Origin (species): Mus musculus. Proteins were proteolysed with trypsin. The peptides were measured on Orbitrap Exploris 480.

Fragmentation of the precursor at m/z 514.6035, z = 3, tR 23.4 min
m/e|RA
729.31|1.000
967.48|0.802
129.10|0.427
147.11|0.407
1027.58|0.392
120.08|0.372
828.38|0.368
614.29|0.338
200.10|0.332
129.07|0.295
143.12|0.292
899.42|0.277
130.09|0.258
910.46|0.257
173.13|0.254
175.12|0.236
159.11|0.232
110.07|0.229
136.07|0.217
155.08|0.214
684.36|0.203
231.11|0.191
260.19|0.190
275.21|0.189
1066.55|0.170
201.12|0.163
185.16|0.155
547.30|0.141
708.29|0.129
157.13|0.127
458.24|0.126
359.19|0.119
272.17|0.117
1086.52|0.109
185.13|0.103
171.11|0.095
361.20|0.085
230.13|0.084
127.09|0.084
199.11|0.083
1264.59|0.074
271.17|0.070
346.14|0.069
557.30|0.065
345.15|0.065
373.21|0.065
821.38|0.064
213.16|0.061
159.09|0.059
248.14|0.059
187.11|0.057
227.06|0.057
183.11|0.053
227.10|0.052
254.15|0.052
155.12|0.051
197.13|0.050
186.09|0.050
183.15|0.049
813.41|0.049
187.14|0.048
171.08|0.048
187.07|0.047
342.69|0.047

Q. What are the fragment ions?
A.
ion	m/z
y1+	147.11
y2+	260.19
y5+	547.30
y6+	684.36
y6++	342.69
y7+	813.41
y8+	910.46
y9+	967.48
y10+	1066.55
y1-H2O+	129.10
y1-NH3+	130.09
b3-H2O+	345.15
b3-NH3+	346.14
b4-H2O+	458.24
b5-H2O+	557.30
b12-H2O+	1264.59
a2+	248.14
int(VGP)	254.15
Imm-H	110.07
Imm-F	120.08

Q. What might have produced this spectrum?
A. QFSLVGPEHGTEIK, probability 99%

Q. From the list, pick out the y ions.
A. y1, y2, y5, y6, y7, y8, y9 and y10.

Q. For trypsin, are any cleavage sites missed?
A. No.

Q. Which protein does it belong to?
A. Interferon-induced very large GTPase 1 (Gvin1, Q80SU7), residues 216 to 229.